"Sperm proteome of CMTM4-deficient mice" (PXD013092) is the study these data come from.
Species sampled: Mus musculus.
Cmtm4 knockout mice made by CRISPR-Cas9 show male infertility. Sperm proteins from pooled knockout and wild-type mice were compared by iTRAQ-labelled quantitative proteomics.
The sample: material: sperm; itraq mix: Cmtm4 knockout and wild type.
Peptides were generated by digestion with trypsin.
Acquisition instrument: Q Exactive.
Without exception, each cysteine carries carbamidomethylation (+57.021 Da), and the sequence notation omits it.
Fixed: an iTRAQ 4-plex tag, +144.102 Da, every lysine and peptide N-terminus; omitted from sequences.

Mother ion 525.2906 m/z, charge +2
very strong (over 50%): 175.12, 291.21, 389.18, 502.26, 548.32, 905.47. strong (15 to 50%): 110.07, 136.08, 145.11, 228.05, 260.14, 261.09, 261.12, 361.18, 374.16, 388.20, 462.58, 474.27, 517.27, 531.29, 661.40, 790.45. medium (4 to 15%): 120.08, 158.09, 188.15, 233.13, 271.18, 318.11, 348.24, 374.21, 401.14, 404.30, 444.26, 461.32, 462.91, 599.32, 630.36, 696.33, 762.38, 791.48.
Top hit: DEIPYLR (favoured); or DELPYLR (outside chance)
Leucine and isoleucine cannot be told apart here.
Assignments for the leading candidate: {"175.12": "y1 +R", "548.32": "y4 +PYL", "661.40": "y5 +I", "790.45": "y6 +E", "260.14": "b1 +D", "389.18": "b2 +E", "502.26": "b3 +I", "599.32": "b4 +P", "762.38": "b5 +Y", "158.09": "y1-NH3", "271.18": "y2-NH3", "531.29": "y4-NH3", "361.18": "a2", "474.27": "a3", "233.13": "int PY-CO", "261.12": "int PY", "374.21": "int IPY", "136.08": "immonium Y", "145.11": "tag ion"}